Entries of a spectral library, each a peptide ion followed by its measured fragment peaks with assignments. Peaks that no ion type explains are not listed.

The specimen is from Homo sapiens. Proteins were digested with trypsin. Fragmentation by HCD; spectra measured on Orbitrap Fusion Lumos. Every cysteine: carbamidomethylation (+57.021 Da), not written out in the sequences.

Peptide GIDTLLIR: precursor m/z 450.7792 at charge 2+
143.118 97 a2
171.113 18 b2
175.119 14 y1
189.087 3 internal DT-CO
197.128 2 internal TL-H2O
199.180 2 internal LL-CO
215.139 2 internal TL
217.082 5 internal DT
227.175 2 internal LL
258.145 3 a3
271.176 4 y2-NH3
286.140 6 b3
288.203 7 y2
312.155 5 internal IDT-H2O
330.166 4 internal IDT
356.721 3 y6-H2O²⁺
369.177 2 b4-H2O
384.260 3 y3-NH3
387.188 3 b4
401.287 21 y3
441.773 3 prec-H2O²⁺
443.249 3 internal IDTL
514.371 17 y4
615.418 33 y5
712.434 16 y6-H2O
730.444 100 y6
Assignment confidence: 0.99

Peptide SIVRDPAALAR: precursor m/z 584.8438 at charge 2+
158.092 11 y1-NH3
173.128 28 a2
175.119 51 y1
201.123 19 b2
571.320 73 b5
598.367 100 y6
713.392 14 y7
810.446 22 b8
923.529 14 b9
951.536 17 y9-NH3
994.567 19 b10
Assignment confidence: 0.99

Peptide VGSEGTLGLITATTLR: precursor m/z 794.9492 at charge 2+
175.119 10 y1
226.119 12 b3-H2O
244.129 7 b3
513.230 9 b6-H2O
662.383 35 y6
775.467 34 y7
888.552 21 y8
945.571 100 y9
1058.656 43 y10
1159.704 16 y11
1216.726 29 y12
Assignment confidence: 0.99

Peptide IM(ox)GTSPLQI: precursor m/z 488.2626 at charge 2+
101.071 50 immonium Q
132.102 23 y1
197.128 27 b2-CH4SO
242.150 80 y2-H2O
243.134 62 y2-NH3
260.160 29 y2
261.126 19 b2
506.228 100 b5
603.281 33 b6
688.370 19 a7
698.354 33 b7-H2O
716.365 53 b7
Assignment confidence: 0.98